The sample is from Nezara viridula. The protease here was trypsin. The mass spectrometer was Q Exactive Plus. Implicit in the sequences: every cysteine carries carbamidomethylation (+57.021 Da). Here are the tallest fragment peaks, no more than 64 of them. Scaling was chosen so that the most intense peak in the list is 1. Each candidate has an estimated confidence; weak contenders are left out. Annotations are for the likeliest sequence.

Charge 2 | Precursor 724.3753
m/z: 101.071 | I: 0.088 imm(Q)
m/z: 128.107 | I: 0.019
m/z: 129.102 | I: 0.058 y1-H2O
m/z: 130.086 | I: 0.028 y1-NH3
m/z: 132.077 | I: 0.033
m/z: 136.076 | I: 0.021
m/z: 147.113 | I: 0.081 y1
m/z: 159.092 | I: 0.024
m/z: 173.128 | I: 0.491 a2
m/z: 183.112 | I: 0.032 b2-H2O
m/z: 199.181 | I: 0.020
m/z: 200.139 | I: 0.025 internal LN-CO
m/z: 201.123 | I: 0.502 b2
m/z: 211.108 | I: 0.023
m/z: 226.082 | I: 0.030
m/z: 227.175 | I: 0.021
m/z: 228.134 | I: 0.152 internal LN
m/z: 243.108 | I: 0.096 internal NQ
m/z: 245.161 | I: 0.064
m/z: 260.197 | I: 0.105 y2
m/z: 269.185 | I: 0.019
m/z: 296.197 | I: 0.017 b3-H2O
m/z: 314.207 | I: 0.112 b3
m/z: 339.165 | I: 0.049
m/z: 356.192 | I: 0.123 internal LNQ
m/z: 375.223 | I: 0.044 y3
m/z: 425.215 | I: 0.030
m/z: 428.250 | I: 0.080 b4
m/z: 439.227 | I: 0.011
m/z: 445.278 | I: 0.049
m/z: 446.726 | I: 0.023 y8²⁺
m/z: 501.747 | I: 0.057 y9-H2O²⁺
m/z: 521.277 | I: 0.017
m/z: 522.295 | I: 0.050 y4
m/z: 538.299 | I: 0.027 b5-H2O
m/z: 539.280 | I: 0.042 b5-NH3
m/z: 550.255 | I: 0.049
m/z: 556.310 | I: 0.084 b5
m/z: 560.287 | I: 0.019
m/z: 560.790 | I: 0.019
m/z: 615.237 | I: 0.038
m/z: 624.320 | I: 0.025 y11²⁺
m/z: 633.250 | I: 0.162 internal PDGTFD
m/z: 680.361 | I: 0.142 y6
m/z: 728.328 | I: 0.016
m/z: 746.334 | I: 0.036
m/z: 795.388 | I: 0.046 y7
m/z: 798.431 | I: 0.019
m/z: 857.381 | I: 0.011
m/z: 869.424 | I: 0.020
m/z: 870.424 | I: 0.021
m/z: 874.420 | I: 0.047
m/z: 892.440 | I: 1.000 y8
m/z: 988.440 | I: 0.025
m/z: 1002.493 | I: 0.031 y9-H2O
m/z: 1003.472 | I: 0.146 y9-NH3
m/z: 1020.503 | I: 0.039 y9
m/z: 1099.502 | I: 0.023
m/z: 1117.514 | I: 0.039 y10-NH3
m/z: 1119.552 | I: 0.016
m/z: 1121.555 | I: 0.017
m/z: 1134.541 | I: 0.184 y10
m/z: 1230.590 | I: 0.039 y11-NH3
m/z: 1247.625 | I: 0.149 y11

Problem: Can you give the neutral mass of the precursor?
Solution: 1446.736 Da, which is the difference m/z − 1.00728 multiplied by 2.

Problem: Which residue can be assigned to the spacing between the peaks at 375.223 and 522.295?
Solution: The spacing of 147.072 matches phenylalanine (F), whose residue mass is 147.068.

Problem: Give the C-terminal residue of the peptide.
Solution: K (lysine).

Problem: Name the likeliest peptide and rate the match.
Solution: TVLNQPDGTFDIK (0.99)

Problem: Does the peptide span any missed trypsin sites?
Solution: It has none.

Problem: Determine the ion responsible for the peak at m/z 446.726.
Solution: The peak at m/z 446.726 is assigned to y8²⁺, which represents the last 8 residues (PDGTFDIK), charge 2+.